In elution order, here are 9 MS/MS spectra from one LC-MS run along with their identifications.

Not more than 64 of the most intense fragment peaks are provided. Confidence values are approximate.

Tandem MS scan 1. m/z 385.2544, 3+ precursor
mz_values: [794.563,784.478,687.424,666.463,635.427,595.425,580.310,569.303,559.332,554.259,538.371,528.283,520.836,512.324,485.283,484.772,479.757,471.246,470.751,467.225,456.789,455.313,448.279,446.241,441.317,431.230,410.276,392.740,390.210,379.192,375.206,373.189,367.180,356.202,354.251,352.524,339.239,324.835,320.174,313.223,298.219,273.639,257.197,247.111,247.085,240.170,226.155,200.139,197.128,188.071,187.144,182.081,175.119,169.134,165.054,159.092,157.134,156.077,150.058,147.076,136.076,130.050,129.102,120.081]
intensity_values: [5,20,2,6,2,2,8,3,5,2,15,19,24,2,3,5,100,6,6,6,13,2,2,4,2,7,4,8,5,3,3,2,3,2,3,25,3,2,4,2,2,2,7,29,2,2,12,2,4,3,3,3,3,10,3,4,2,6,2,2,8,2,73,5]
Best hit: IKKPKLAKPM
Estimated confidence: 99%
Alternatives: -
Theoretical neutral mass: 1152.7417 Da | Intensity explained: 28% | Protein: DBIRD complex subunit ZNF326 (ZNF326, Q5BKZ1) | Organism: Homo sapiens | Precursor neutral mass: 1152.741 Da
Peaks accounted for:
* 150.058 = y1
* 247.111 = y2
* 298.219 = b5(2+)
* 313.223 = int KLA
* 339.239 = int PKL
* 354.251 = int KKP
* 375.206 = y3
* 392.740 = y7(2+)
* 410.276 = int PKLA
* 441.317 = int KLAK
* 446.241 = y4
* 448.279 = y8-NH3(2+)
* 456.789 = y8(2+)
* 512.324 = y9-NH3(2+)
* 520.836 = y9(2+)
* 538.371 = int PKLAK
* 559.332 = y5
* 595.425 = b5
* 635.427 = int PKLAKP
* 687.424 = y6
* 784.478 = y7

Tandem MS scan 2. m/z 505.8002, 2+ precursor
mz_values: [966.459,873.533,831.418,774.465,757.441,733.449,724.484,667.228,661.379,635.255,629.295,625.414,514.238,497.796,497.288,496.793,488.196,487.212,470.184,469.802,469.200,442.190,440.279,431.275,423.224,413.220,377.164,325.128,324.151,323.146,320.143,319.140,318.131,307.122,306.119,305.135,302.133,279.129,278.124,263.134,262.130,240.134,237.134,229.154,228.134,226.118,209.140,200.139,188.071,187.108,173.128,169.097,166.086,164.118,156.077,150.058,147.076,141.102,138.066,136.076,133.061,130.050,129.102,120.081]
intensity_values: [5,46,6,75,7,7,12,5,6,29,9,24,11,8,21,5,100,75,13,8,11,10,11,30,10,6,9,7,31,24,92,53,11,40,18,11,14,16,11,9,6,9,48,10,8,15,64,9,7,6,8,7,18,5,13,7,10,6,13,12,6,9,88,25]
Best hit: HVIRINKM
Estimated confidence: 99%
Alternatives: -
Theoretical neutral mass: 1009.5855 Da | Intensity explained: 24% | Precursor neutral mass: 1009.586 Da
Peaks accounted for:
* 150.058 = y1
* 209.140 = a2
* 237.134 = b2
* 431.275 = b7(2+)
* 496.793 = precursor-H2O(2+)
* 497.288 = precursor-NH3(2+)
* 661.379 = y5
* 733.449 = b6
* 757.441 = y6-NH3
* 774.465 = y6
* 873.533 = y7

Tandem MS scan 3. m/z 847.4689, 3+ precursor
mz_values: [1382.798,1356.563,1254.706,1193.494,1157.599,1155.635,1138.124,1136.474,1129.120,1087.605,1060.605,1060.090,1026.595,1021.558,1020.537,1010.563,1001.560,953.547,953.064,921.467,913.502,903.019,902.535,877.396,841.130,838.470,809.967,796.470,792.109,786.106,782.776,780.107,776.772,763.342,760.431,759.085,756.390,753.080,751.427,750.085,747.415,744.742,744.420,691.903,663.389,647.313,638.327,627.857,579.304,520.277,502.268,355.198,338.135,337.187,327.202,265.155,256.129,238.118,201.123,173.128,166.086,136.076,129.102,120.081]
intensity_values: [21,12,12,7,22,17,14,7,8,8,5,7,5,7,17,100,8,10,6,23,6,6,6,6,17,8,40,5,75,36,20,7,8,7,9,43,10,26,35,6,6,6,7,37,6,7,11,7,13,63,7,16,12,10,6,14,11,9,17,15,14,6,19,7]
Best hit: SLTPRTEKIEVKHVGKTDPGTVF as its M+1 isotope
Estimated confidence: 99%
Alternatives: -
Theoretical neutral mass: 2538.3806 Da | Intensity explained: 58% | Protein: Large ribosomal subunit protein mL39 (MRPL39, Q9NYK5) | Organism: Homo sapiens | Precursor neutral mass: 2539.385 Da (M+1 peak)
Peaks accounted for:
* 120.081 = Imm-F
* 166.086 = y1
* 173.128 = a2
* 201.123 = b2
* 238.118 = int PGT-H2O
* 256.129 = int PGT
* 265.155 = y2
* 355.198 = int PGTV
* 502.268 = y5-H2O
* 520.277 = y5
* 579.304 = y11(2+)
* 627.857 = b11(2+)
* 691.903 = b12(2+)
* 751.427 = b13-H2O(2+)
* 760.431 = b13(2+)
* 809.967 = b14(2+)
* 841.130 = precursor-H2O(3+)
* 913.502 = b8
* 921.467 = y9
* 1001.560 = b18-H2O(2+)
* 1010.563 = b18(2+)
* 1020.537 = y10
* 1026.595 = b9
* 1087.605 = b20(2+)
* 1129.120 = b21-H2O(2+)
* 1138.124 = b21(2+)
* 1155.635 = b10
* 1157.599 = y11
* 1254.706 = b11
* 1382.798 = b12

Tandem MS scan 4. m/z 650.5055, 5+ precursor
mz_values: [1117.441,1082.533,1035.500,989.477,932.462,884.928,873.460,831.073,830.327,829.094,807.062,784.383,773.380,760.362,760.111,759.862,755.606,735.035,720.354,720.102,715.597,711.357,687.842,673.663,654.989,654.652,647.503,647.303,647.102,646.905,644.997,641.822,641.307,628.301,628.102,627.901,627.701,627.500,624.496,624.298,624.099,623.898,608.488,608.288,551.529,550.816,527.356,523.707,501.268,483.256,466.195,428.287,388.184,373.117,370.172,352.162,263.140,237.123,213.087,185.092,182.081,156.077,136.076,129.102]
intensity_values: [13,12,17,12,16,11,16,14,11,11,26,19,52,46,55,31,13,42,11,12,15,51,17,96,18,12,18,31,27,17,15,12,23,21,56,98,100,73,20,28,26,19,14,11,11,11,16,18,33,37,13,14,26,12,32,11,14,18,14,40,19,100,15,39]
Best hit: DPC(cam)EKEATDAIGHLDRQQREDITQSAQH
Estimated confidence: 90%
Alternatives: -
Theoretical neutral mass: 3247.4912 Da | Intensity explained: 55% | Protein: Interleukin enhancer-binding factor 3 (ILF3, Q12906) | Organism: Homo sapiens | Precursor neutral mass: 3247.491 Da
Peaks accounted for:
* 156.077 = y1
* 185.092 = a2
* 213.087 = b2
* 373.117 = b3
* 388.184 = int TQSA
* 466.195 = b8(2+)
* 523.707 = b9(2+)
* 627.500 = y27(5+)
* 627.701 = y27(5+) iso1
* 627.901 = y27(5+) iso2
* 628.102 = y27(5+) iso3
* 646.905 = precursor-H2O(5+)
* 647.102 = precursor-NH3(5+)
* 647.303 = precursor-NH3(5+) iso1
* 647.503 = precursor-NH3(5+) iso2
* 654.652 = y16(3+)
* 654.989 = y16(3+) iso1
* 673.663 = y17(3+)
* 711.357 = y18(3+)
* 735.035 = y19(3+)
* 773.380 = y20(3+)
* 807.062 = y21(3+)
* 830.327 = b7
* 1117.441 = b10

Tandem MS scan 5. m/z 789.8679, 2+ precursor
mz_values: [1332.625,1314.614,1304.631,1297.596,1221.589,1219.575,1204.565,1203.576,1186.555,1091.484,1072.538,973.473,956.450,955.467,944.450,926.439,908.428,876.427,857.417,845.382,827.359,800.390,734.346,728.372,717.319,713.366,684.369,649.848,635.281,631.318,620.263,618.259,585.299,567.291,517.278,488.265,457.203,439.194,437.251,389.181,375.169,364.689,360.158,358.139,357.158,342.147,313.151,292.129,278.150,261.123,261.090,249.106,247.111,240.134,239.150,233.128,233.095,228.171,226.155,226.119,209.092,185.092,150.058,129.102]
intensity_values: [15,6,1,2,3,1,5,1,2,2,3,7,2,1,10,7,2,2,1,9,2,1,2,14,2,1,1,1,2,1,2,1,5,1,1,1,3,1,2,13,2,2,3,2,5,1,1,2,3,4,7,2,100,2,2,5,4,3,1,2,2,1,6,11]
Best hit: EMVKPQSGSPYQPM
Estimated confidence: 99%
Alternatives: -
Theoretical neutral mass: 1577.7218 Da | Intensity explained: 71% | Protein: Protein PRRC2B (PRRC2B, Q5JSZ5) | Organism: Homo sapiens | Precursor neutral mass: 1577.721 Da
Peaks accounted for:
* 150.058 = y1
* 185.092 = int SP
* 226.119 = int PQ
* 226.155 = int KP
* 228.171 = int VK
* 233.095 = a2
* 233.128 = int PY-CO
* 247.111 = y2
* 261.090 = b2
* 261.123 = int PY
* 292.129 = int YQ
* 313.151 = int PQS
* 342.147 = b3-H2O
* 357.158 = y3-H2O
* 358.139 = y3-NH3
* 360.158 = b3
* 375.169 = y3
* 389.181 = int PYQ
* 457.203 = int PQSGS
* 567.291 = b5-H2O
* 618.259 = y5-NH3
* 635.281 = y5
* 713.366 = b6
* 800.390 = b7
* 857.417 = b8
* 926.439 = b9-H2O
* 944.450 = b9
* 1091.484 = y10
* 1186.555 = b11-H2O
* 1204.565 = b11
* 1219.575 = y11
* 1304.631 = a12
* 1314.614 = b12-H2O
* 1332.625 = b12

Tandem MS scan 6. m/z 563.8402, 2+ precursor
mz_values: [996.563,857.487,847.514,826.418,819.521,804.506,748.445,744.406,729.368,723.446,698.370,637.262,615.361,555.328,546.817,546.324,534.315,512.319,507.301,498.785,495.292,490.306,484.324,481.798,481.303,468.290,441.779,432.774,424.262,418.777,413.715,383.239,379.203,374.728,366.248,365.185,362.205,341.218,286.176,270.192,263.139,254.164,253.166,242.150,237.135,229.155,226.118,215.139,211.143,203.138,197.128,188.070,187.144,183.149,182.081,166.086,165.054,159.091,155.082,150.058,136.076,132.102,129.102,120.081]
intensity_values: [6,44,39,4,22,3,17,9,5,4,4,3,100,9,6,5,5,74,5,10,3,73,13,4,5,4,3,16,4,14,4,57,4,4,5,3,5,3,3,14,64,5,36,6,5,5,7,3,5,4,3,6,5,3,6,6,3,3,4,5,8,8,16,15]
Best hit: LRLEPRVPF
Estimated confidence: 99%
Alternatives: -
Theoretical neutral mass: 1125.6659 Da | Intensity explained: 67% | Protein: Protein PRRC2B (PRRC2B, Q5JSZ5) | Organism: Homo sapiens | Precursor neutral mass: 1125.666 Da
Peaks accounted for:
* 120.081 = Imm-F
* 166.086 = y1
* 197.128 = int VP
* 253.166 = b2-NH3
* 263.139 = y2
* 270.192 = b2
* 362.205 = y3
* 366.248 = b3-NH3
* 374.728 = b6-NH3(2+)
* 383.239 = b6(2+)
* 424.262 = b7-NH3(2+)
* 432.774 = b7(2+)
* 481.303 = b8(2+)
* 484.324 = a4
* 495.292 = b4-NH3
* 498.785 = y8-NH3(2+)
* 507.301 = y8(2+)
* 512.319 = b4
* 555.328 = precursor-NH3(2+)
* 615.361 = y5
* 744.406 = y6
* 748.445 = b6-NH3
* 847.514 = b7-NH3
* 857.487 = y7
* 996.563 = y8-NH3

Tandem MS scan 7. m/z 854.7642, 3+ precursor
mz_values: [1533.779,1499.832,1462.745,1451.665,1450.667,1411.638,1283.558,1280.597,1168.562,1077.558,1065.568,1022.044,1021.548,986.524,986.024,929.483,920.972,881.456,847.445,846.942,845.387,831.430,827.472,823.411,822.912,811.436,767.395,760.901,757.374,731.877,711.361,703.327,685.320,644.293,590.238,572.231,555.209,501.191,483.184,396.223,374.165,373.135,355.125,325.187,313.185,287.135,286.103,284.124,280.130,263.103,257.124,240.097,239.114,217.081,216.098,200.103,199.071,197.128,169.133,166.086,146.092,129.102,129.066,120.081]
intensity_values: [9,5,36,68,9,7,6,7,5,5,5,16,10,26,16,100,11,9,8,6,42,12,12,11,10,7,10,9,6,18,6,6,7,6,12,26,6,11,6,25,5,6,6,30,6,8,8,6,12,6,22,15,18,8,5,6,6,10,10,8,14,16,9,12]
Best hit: ESSSQALPVQAPANDSWRKAVTAF as its M+2 isotope
Estimated confidence: 90%
Alternatives: -
Theoretical neutral mass: 2559.2718 Da | Intensity explained: 58% | Protein: Protein PRRC2B (PRRC2B, Q5JSZ5) | Organism: Homo sapiens | Precursor neutral mass: 2561.271 Da (M+2 peak)
Peaks accounted for:
* 120.081 = Imm-F
* 166.086 = y1
* 169.133 = int PV-CO
* 197.128 = int PV
* 199.071 = b2-H2O
* 200.103 = int QA
* 216.098 = int SQ
* 217.081 = b2
* 286.103 = b3-H2O
* 287.135 = int SQA
* 313.185 = int QAL
* 325.187 = int PVQ
* 373.135 = b4-H2O
* 374.165 = int SSQA
* 396.223 = int PVQA
* 501.191 = b5-H2O
* 572.231 = b6-H2O
* 590.238 = b6
* 685.320 = b7-H2O
* 703.327 = b7
* 731.877 = y13(2+)
* 767.395 = y14(2+)
* 822.912 = y15-NH3(2+)
* 823.411 = y15-NH3(2+) iso1
* 831.430 = y15(2+)
* 920.972 = y17-NH3(2+)
* 929.483 = y17(2+)
* 986.024 = y18(2+)
* 986.524 = y18(2+) iso1
* 1021.548 = y19(2+)
* 1022.044 = y19(2+) iso1
* 1065.568 = y9
* 1462.745 = y13
* 1533.779 = y14

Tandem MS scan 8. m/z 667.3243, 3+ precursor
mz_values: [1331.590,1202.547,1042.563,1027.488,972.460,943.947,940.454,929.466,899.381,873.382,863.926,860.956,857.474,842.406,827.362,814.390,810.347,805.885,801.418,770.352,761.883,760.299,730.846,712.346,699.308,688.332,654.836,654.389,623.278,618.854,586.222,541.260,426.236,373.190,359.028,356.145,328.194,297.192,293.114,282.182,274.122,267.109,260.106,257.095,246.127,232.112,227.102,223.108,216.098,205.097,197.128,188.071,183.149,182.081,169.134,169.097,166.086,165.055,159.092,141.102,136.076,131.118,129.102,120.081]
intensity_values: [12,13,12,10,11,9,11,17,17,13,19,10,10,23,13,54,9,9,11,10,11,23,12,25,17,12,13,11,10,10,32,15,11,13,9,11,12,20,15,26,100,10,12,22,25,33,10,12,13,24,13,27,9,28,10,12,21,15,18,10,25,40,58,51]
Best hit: QDRMNDIVKEFEDRGF as its M+1 isotope
Estimated confidence: 90%
Alternatives: -
Theoretical neutral mass: 1997.9265 Da | Intensity explained: 16% | Protein: Arginine--tRNA ligase, cytoplasmic (RARS1, P54136) | Organism: Homo sapiens | Precursor neutral mass: 1998.951 Da (M+1 peak)
Peaks accounted for:
* 120.081 = Imm-F
* 166.086 = y1
* 216.098 = a2
* 223.108 = y2
* 623.278 = y5
* 760.299 = b6
* 770.352 = y6
* 873.382 = b7
* 899.381 = y7
* 972.460 = b8
* 1027.488 = y8
Likely interfering peptide: IC(cam)VPAKEDFLQLHEDW (3+), giving y1 205.097, b2 274.122, b3 373.190, y4 586.222, y5 699.308, y7 940.454, y9 1202.547, y10 1331.590

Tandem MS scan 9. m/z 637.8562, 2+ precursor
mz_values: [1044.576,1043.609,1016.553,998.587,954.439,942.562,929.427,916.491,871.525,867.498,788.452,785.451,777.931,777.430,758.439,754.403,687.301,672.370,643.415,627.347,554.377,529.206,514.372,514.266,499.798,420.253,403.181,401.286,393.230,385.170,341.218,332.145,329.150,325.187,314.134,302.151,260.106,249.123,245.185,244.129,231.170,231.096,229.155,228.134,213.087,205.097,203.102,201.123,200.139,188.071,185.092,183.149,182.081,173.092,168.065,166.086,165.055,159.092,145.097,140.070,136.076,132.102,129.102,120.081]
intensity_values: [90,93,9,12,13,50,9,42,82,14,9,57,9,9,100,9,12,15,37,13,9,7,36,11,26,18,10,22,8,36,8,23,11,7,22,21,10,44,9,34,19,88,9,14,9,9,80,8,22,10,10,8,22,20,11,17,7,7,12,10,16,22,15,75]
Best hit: TETALDEIRLL as its M+1 isotope
Estimated confidence: 99%
Alternatives: -
Theoretical neutral mass: 1272.6925 Da | Intensity explained: 48% | Protein: SRSF protein kinase 1 (SRPK1, Q96SB4) | Organism: Homo sapiens | Precursor neutral mass: 1273.698 Da (M+1 peak)
Peaks accounted for:
* 132.102 = y1
* 145.097 = int TA-CO
* 173.092 = int TA
* 203.102 = a2
* 213.087 = b2-H2O
* 231.096 = b2
* 245.185 = y2
* 314.134 = b3-H2O
* 332.145 = b3
* 385.170 = b4-H2O
* 401.286 = y3
* 403.181 = b4
* 514.372 = y4
* 643.415 = y5
* 758.439 = y6
* 871.525 = y7
* 942.562 = y8
* 1043.609 = y9

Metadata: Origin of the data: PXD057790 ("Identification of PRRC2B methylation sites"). The analysed material came from Homo sapiens. Recorded for this sample: strain: HEK 293T; extract: chymotrypsin digest. enzyme=chymotrypsin. Precursors were fragmented using HCD; instrument: Q Exactive.